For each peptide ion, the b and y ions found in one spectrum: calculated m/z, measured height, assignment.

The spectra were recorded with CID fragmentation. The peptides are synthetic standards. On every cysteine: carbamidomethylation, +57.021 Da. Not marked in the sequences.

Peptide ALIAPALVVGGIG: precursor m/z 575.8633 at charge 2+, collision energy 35
185.128	50	b2
189.123	43	y2
246.145	16	y3
298.213	234	b3
303.166	82	y4
369.250	385	b4
402.235	781	y5
466.302	63	b5
501.303	867	y6
537.340	345	b6
614.387	83	y7
650.424	887	b7
685.424	21	y8
749.492	999	b8
782.477	784	y9
848.560	194	b9
853.514	385	y10
905.582	33	b10
962.603	176	b11
966.598	28	y11
1079.682	5	y12

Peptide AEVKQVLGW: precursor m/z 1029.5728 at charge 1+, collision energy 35
300.155	10	b3
375.203	16	y3
428.250	80	b4
474.271	3	y4
556.309	217	b5
602.330	101	y5
655.377	489	b6
730.425	159	y6
768.461	999	b7
825.483	649	b8
829.493	305	y7
958.536	8	y8

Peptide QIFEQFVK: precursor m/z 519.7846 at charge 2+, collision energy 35
147.113	85	y1
242.150	226	b2
246.181	221	y2
261.158	999	y4(2+)
389.218	476	b3
393.250	413	y3
399.213	952	y6(2+)
521.308	7	y4
646.320	40	b5
650.351	415	y5
793.388	40	b6
797.419	874	y6
892.456	202	b7
910.503	35	y7

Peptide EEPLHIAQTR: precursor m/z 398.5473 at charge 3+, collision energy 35
138.587	1	y2(2+)
175.119	6	y1
202.616	4	y3(2+)
238.135	24	y4(2+)
259.092	13	b2
276.167	17	y2
303.648	1	b5(2+)
356.145	2	b3
360.190	3	b6(2+)
363.206	122	y6(2+)
404.225	95	y3
419.748	44	y7(2+)
459.738	27	b8(2+)
468.275	999	y8(2+)
475.262	14	y4
510.261	1	b9(2+)
532.796	3	y9(2+)
588.346	12	y5
606.288	1	b5
719.372	1	b6
725.405	1	y6
790.409	1	b7
838.489	1	y7
935.542	1	y8

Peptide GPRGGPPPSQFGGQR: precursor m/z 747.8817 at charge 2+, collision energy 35
303.178	15	y2
310.169	35	b7(2+)
311.183	299	b3
360.199	62	y3
368.204	87	b4
390.193	50	y7(2+)
402.212	4	b9(2+)
417.220	134	y4
425.226	206	b5
466.241	12	b10(2+)
487.246	255	y9(2+)
522.278	137	b6
535.773	209	y10(2+)
539.775	91	b11(2+)
564.283	255	y11(2+)
564.289	255	y5
568.286	39	b12(2+)
596.797	34	b13(2+)
619.331	268	b7
660.826	155	b14(2+)
670.845	790	y13(2+)
692.347	181	y6
716.384	523	b8
719.371	69	y14(2+)
779.379	68	y7
803.416	78	b9
876.432	345	y8
931.474	318	b10
973.485	451	y9
1070.538	606	y10
1078.543	215	b11
1127.559	233	y11
1135.564	140	b12
1184.581	999	y12
1192.586	170	b13
1320.644	314	b14
1340.682	15	y13
1437.735	6	y14

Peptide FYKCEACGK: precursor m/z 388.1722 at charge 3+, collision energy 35
147.113	18	y1
182.586	11	y3(2+)
204.134	22	y2
218.105	11	y4(2+)
300.136	61	b4(2+)
311.139	88	b2
362.641	39	y6(2+)
364.165	218	y3
364.657	218	b5(2+)
400.176	48	b6(2+)
426.689	764	y7(2+)
435.202	145	y4
439.234	14	b3
480.191	37	b7(2+)
508.220	999	y8(2+)
508.702	999	b8(2+)
564.245	35	y5
599.265	10	b4
724.275	79	y6
728.307	5	b5
799.344	5	b6
852.370	1	y7

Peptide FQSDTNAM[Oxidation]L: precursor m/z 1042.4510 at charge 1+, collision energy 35
350.174	40	y3
363.166	19	b3
464.217	129	y4
478.193	144	b4
565.265	293	y5
579.241	138	b5
680.292	68	y6
693.284	301	b6
764.321	914	b7
767.324	895	y7
895.383	63	y8
911.356	999	b8

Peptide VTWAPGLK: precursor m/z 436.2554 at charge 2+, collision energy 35
147.113	4	y1
201.123	308	b2
207.639	1	y4(2+)
243.158	4	y5(2+)
260.197	1	y2
317.218	2	y3
336.197	88	y6(2+)
386.721	95	y7(2+)
387.203	95	b3
414.271	75	y4
458.240	28	b4
485.308	106	y5
555.293	1	b5
612.314	1	b6
671.388	999	y6
725.398	8	b7
772.435	60	y7

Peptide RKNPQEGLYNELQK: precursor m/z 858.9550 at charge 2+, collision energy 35
275.171	44	y2
285.203	35	b2
388.255	154	y3
399.246	164	b3
462.257	21	b8(2+)
496.299	27	b4
517.298	79	y4
547.280	2	y9(2+)
600.810	82	b10(2+)
611.309	10	y10(2+)
624.358	197	b5
631.341	181	y5
659.836	9	y11(2+)
665.331	375	b11(2+)
716.857	7	y12(2+)
721.873	513	b12(2+)
753.400	692	b6
780.904	55	y13(2+)
785.902	999	b13(2+)
810.422	114	b7
907.488	51	y7
923.506	370	b8
964.510	495	y8
1086.569	405	b9
1093.552	92	y9
1200.612	180	b10
1221.611	8	y10
1318.664	249	y11
1329.655	448	b11
1432.707	81	y12
1442.739	493	b12
1560.802	30	y13
1570.797	60	b13